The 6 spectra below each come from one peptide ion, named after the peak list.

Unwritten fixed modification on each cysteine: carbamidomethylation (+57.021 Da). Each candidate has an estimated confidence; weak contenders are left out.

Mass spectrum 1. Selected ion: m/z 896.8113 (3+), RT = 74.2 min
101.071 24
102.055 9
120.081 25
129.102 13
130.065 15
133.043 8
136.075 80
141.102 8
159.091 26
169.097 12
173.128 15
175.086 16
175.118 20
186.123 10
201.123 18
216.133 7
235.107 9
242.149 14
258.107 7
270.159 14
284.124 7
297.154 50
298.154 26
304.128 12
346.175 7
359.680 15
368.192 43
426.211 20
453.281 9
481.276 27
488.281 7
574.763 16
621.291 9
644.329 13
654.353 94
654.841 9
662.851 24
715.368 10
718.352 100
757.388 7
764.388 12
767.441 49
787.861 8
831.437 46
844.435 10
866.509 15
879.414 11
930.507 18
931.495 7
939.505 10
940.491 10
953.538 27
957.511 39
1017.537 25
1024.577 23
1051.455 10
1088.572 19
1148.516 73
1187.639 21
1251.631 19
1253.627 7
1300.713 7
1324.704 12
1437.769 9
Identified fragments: 175.118 is y1, 718.352 is y6, 359.680 is y6(2+), 831.437 is y7, 930.507 is y8, 1017.537 is y9, 1088.572 is y10, 1251.631 is y11, 216.133 is b2, 844.435 is b7, 957.511 is b8, 1324.704 is b12, 662.851 is b12(2+), 1437.769 is b13, 654.353 is y6-CH4SO, 767.441 is y7-CH4SO, 866.509 is y8-CH4SO, 953.538 is y9-CH4SO, 1024.577 is y10-CH4SO, 1187.639 is y11-CH4SO, 1300.713 is y12-CH4SO, 939.505 is b8-H2O, 940.491 is b8-NH3, 141.102 is int. PA-CO, 169.097 is int. PA, 173.128 is int. SL-CO, 201.123 is int. SL, 235.107 is int. YA, 284.124 is int. PGE, 297.154 is int. PAQ, 368.192 is int. PAQA, 481.276 is int. PAQAI, 101.071 is imm Q, 102.055 is imm E, 136.075 is imm Y, 159.091 is imm W
Peptide candidates:
1) SKQNWSLLPAQAIYASVLPGELM(ox)R, probability 0.98
PTMs: oxidation on M23; Share of listed intensity explained: 70%

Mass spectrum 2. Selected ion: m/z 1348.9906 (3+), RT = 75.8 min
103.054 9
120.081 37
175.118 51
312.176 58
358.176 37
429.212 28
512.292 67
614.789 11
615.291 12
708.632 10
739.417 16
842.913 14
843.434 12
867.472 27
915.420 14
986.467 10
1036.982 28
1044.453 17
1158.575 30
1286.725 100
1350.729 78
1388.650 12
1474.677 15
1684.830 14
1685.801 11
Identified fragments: 175.118 is y1, 312.176 is y2, 512.292 is y4, 739.417 is y6, 867.472 is y7, 1474.677 is y13, 1684.830 is y15, 842.913 is y15(2+), 358.176 is b3, 429.212 is b4, 915.420 is b8, 1044.453 is b9, 614.789 is b11(2+), 120.081 is imm F, 615.291 is b11(2+) isotope
Peptide candidates:
1) (pyro)-QVFAENKDEIALVLFGTDGTDNPLSGGDQYQNITVHR, probability 0.90
PTMs: cyclisation to pyroglutamate on the N-terminus; Share of listed intensity explained: 58%

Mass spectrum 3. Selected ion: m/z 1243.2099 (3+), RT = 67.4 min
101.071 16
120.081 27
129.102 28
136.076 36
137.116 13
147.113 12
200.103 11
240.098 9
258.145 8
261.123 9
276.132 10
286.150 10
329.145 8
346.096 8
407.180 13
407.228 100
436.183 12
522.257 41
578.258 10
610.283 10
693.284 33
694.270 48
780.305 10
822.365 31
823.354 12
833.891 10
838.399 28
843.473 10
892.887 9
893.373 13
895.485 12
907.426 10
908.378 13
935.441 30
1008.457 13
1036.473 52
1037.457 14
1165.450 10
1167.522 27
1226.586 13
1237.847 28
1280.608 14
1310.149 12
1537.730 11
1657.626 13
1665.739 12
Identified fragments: 147.113 is y1, 436.183 is y3, 694.270 is y5, 822.365 is y6, 935.441 is y7, 1167.522 is y9, 1280.608 is y10, 1537.730 is y12, 1036.473 is y17(2+), 286.150 is b2, 578.258 is b4, 693.284 is b5, 780.305 is b6, 908.378 is b7, 892.887 is b15(2+), 129.102 is y1-H2O, 258.145 is y2-H2O, 200.103 is int. AQ, 276.132 is int. FQ, 329.145 is int. EAQ, 101.071 is imm Q, 120.081 is imm F, 136.076 is imm Y
Peptide candidates:
1) ERYEDSQQEEAQYGAMFQEQLMTLKEECEK, probability 0.99
PTMs: only the fixed ones; Share of listed intensity explained: 53%

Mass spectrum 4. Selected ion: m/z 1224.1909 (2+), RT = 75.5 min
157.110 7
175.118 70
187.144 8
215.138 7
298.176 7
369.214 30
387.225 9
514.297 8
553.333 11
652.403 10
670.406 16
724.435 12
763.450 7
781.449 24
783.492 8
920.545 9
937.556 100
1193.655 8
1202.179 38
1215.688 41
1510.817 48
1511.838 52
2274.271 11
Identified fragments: 175.118 is y1, 514.297 is y4, 724.435 is y6, 937.556 is y8, 215.138 is b2, 387.225 is b4, 670.406 is b7, 783.492 is b8, 1510.817 is b14, 920.545 is y8-NH3, 298.176 is b3-H2O, 369.214 is b4-H2O, 553.333 is b6-H2O, 652.403 is b7-H2O, 187.144 is a2, 1215.688 is prec-NH3(2+)
Peptide candidates:
1) TLTAIAVILTNFHDGRPLPIER, probability 0.90
PTMs: none; Share of listed intensity explained: 73%

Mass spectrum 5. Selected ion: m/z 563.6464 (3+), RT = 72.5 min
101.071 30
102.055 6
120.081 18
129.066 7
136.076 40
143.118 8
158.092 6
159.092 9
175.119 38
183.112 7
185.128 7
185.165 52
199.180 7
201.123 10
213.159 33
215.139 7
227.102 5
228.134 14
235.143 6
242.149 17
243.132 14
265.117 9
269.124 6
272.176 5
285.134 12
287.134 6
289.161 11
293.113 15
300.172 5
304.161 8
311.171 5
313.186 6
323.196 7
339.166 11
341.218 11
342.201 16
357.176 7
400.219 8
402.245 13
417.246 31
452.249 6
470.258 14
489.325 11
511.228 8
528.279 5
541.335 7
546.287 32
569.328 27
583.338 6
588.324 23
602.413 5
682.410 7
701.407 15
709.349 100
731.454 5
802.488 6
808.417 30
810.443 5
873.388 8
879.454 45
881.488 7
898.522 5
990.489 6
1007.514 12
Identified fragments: 175.119 is y1, 304.161 is y2, 417.246 is y3, 546.287 is y4, 709.349 is y5, 808.417 is y6, 879.454 is y7, 1007.514 is y8, 213.159 is b2, 342.201 is b3, 569.328 is b6, 682.410 is b7, 158.092 is y1-NH3, 287.134 is y2-NH3, 400.219 is y3-NH3, 528.279 is y4-H2O, 990.489 is y8-NH3, 185.165 is a2, 541.335 is a6, 129.066 is int. GA, 185.128 is int. AL, 215.139 is int. LE-CO, 228.134 is int. VGA, 242.149 is int. LQ, 243.132 is int. LE, 265.117 is int. YE-CO, 293.113 is int. YE, 313.186 is int. ALQ, 341.218 is int. VGAL, 357.176 is int. EVGA, 101.071 is imm Q, 102.055 is imm E, 136.076 is imm Y
Peptide candidates:
1) VLEVGALQAVYELER, probability 0.99
PTMs: none; Share of listed intensity explained: 71%

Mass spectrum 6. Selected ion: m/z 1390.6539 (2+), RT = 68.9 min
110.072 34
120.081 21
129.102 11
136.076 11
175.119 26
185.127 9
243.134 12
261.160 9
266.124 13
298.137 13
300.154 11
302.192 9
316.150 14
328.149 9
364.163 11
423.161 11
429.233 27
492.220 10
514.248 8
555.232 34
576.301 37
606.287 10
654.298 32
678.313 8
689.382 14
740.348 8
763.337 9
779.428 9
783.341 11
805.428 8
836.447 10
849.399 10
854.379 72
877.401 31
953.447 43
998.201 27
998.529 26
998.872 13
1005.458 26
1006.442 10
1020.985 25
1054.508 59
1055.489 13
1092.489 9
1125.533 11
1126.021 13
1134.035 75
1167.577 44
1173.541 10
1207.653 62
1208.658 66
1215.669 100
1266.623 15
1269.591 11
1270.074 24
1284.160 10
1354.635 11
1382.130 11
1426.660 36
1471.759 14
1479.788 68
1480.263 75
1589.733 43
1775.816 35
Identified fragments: 175.119 is y1, 555.232 is y4, 654.298 is y5, 783.341 is y6, 854.379 is y7, 953.447 is y8, 1054.508 is y9, 1167.577 is y10, 1426.660 is y12, 1589.733 is y13, 1775.816 is y15, 1020.985 is y17(2+), 1134.035 is y19(2+), 1269.591 is y22(2+), 243.134 is b2, 300.154 is b3, 514.248 is b5, 740.348 is b7, 877.401 is b8, 1005.458 is b9, 1092.489 is b10, 1354.635 is b12, 1125.533 is y19-NH3(2+), 1173.541 is b11-H2O, 1055.489 is b19-NH3(2+), 1382.130 is prec-NH3(2+), 266.124 is int. HQ, 364.163 is int. PEH, 492.220 is int. PEHQ, 678.313 is int. PEHQSV, 110.072 is imm H, 136.076 is imm Y
Peptide candidates:
1) LEGVDPEHQSVYCVLTVAEVCGYR, probability 0.99
PTMs: only the fixed ones; Share of listed intensity explained: 51%

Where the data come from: organism=Homo sapiens. Sample details: strain: HEK293T; material: nuclear extract pull-down; extract: mononucleosome pull-down, in-gel digest; bait: H2AK119ub1 mononucleosome and unmodified H2A mononucleosome mixed. Protease used: trypsin. Instrument: Q Exactive; fragmentation: HCD.